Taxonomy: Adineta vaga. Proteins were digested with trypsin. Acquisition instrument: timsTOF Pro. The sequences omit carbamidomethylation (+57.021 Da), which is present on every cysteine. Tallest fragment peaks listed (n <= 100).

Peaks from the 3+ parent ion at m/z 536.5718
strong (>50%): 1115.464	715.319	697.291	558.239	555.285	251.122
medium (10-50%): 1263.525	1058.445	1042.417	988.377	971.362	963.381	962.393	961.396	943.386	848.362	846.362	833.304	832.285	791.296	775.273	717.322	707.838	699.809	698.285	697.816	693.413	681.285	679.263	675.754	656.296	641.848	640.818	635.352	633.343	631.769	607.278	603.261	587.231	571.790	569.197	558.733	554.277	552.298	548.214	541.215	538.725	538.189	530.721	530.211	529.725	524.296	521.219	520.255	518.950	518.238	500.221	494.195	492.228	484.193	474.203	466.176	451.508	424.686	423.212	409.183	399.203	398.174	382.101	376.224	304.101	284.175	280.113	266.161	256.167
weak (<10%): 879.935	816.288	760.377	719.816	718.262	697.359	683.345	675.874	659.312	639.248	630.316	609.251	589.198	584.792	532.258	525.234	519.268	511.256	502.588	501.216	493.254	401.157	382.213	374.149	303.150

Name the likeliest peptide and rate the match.
TIMFGPDMCGVDHK
Confidence: very high, 99%

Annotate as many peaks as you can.
266.16 y2-H2O, 284.18 y2, 399.20 y3, 409.18 int. GVDH, 493.25 b4, 521.22 y9-NH3++, 529.73 y9++, 532.26 b5-H2O, 555.29 y5, 558.24 y10++, 631.77 y11++, 697.29 y12++, 698.29 y6-NH3, 715.32 y6, 846.36 y7, 943.39 y8-H2O, 961.40 y8, 1058.45 y9, 1115.46 y10

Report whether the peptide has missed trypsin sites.
None present.

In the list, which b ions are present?
b4.

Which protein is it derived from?
Calnexin (EDS130_LOCUS21653, A0A814RDM0, Adineta ricciae), residues 182 to 195 (other genes whose proteins hold it: 6).

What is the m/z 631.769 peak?
That's y11++ at m/z 631.769, in other words the last 11 residues (FGPDMCGVDHK), charge 2+.